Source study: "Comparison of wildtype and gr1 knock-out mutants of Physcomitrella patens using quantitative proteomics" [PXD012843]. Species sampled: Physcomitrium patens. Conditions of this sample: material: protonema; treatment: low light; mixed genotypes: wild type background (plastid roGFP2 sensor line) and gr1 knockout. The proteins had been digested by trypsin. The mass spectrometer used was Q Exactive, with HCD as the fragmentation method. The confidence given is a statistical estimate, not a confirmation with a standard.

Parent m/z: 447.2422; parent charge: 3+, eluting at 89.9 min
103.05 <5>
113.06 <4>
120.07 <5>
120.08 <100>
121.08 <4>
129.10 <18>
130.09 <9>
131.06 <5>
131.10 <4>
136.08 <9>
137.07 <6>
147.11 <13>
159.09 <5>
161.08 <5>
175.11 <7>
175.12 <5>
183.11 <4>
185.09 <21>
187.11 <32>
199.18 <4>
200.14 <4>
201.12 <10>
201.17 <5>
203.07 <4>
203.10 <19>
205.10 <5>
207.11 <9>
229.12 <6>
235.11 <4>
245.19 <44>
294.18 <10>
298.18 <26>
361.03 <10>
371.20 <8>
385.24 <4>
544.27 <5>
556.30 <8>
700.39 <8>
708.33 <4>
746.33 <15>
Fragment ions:
y1-H2O 129.10
y1-NH3 130.09
y1 147.11
a2 201.12
b2 229.12
a3 298.18
y10 3+ 371.20
y10 2+ 556.30
y6 700.39
Putative IDs:
1. IDPAKDPEDVIK	highly likely, 90%
Mods: none; Calculated mass: 1338.7031 Da; Mass error: +1.2 ppm; Matched intensity: 22%; Bonds covered: 3 of 11; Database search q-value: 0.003; Organism: Physcomitrium patens; Observed mass: 1338.705 Da; Order taken from the database: I1-D2, P3-D6, P7-I11